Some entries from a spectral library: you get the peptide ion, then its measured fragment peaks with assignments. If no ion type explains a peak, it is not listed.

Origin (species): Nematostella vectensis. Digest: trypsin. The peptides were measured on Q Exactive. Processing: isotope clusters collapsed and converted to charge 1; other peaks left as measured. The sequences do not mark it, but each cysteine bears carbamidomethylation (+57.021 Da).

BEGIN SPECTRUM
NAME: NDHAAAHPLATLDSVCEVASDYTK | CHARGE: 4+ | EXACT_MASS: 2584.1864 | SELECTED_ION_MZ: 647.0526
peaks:
248.160/7 (y(2))
262.085/7 (CE-CO internal)
290.080/15 (CE internal)
359.156/4 (b(7)^2)
389.149/6 (VCE internal)
411.223/9 (y(3))
438.173/5 (b(4))
526.252/5 (y(4))
580.247/6 (b(6))
613.283/32 (y(5))
666.310/5 (y(6)-H2O)
684.320/62 (y(6))
717.302/17 (b(7))
748.361/12 (b(15)-H2O^2)
783.385/35 (y(7))
837.384/4 (b(16)^2)
894.418/4 (y(8)-H2O)
912.425/16 (y(8))
927.439/9 (b(9))
998.482/13 (b(10))
1072.462/27 (y(9))
1081.517/26 (b(11)-H2O)
1099.532/24 (b(11))
1194.603/14 (b(12)-H2O)
1212.604/5 (b(12))
1310.626/7 (b(13)-NH3)
1327.636/70 (b(13))
1386.676/4 (a(14))
1396.660/100 (b(14)-H2O)
1414.669/69 (b(14))
1802.809/9 (b(17))
END SPECTRUM
Match confidence: 0.99

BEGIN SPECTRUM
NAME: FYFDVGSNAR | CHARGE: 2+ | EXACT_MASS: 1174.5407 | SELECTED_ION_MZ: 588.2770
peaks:
87.056/1 (imm. N)
88.040/1 (imm. D)
120.081/77 (imm. F)
129.102/12 (VG-CO internal)
136.076/70 (imm. Y)
157.097/1 (VG internal)
175.119/10 (y(1))
235.108/3 (FD-CO internal)
246.158/2 (y(2))
263.103/5 (FD internal)
283.144/100 (a(2))
311.139/33 (b(2))
360.199/1 (y(3))
362.172/3 (FDV internal)
426.167/4 (YFD internal)
447.231/3 (y(4))
504.252/42 (y(5))
573.233/1 (b(4))
603.321/42 (y(6))
718.347/38 (y(7))
865.415/74 (y(8))
1028.476/7 (y(9))
END SPECTRUM
Match confidence: 0.99